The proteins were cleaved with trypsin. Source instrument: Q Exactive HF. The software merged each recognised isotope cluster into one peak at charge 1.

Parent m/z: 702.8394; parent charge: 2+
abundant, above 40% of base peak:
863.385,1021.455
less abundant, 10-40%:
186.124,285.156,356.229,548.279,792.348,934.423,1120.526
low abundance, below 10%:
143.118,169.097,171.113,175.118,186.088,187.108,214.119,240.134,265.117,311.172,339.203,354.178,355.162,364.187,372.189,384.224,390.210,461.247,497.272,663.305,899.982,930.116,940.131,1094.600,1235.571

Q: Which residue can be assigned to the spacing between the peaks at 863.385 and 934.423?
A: Between the peaks lies a gap of 71.038, matching alanine (A), for which the residue mass is 71.037.

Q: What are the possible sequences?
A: VANVSAAEDSASQR (99%)

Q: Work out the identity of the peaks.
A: {"175.12": "y1", "390.21": "y3", "461.25": "y4", "548.28": "y5", "663.31": "y6", "792.35": "y7", "863.39": "y8", "934.42": "y9", "1021.46": "y10", "1120.53": "y11", "171.11": "b2", "285.16": "b3", "384.22": "b4", "143.12": "a2", "356.23": "a4", "169.10": "internal-VS-H2O", "186.09": "internal-AN", "186.12": "internal-NV-CO", "187.11": "internal-VS", "214.12": "internal-NV", "372.19": "internal-ANVS"}

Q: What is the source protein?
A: Probable ATP-dependent RNA helicase DDX56 (Ddx56, Q9D0R4), residues 115 to 128.

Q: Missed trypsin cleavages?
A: There are none.

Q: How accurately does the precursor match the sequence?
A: The error is +0.1 ppm, given a calculated m/z of 702.8393.